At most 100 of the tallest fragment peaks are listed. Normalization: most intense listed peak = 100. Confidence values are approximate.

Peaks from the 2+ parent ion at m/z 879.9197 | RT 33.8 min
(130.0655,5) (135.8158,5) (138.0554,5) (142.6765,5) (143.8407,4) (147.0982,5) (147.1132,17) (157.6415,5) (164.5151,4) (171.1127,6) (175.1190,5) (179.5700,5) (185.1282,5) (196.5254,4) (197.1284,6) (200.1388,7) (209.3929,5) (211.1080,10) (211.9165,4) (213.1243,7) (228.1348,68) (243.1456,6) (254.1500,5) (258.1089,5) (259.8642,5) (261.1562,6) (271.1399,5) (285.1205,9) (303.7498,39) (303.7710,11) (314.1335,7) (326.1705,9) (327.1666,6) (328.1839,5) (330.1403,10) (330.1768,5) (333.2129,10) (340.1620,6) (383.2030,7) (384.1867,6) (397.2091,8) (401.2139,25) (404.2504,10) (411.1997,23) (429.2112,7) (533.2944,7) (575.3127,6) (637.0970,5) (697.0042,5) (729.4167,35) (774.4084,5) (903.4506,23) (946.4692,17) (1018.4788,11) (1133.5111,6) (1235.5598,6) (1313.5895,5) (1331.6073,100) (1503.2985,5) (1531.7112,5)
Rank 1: VQVQDNEGC(+57.02)PVEASVK [90%]
Calculated monoisotopic mass: 1757.8254 Da
Precursor error: -0.3 ppm
Bond coverage: 7 of 15
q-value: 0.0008
Protein match: Filamin A (FLNA, F7BH02)
Location: 709-724
Observed mass: 1757.825 Da
Ions assigned: b2 = 228.1348, y7 = 729.4167, y9 = 946.4692, y1 = 147.1132, b2-NH3 = 211.1080, y4 = 404.2504, y3 = 333.2129, internal PVE = 326.1705, internal PVEA = 397.2091, y5 = 533.2944, a2 = 200.1388, y14 = 1531.7112

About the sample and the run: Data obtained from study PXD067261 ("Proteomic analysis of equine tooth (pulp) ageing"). Organism: Equus caballus. The sample: material: dental pulp of cheek tooth; extract: guanidine hydrochloride extract. Enzyme: trypsin. Analysis was carried out on Q Exactive HF.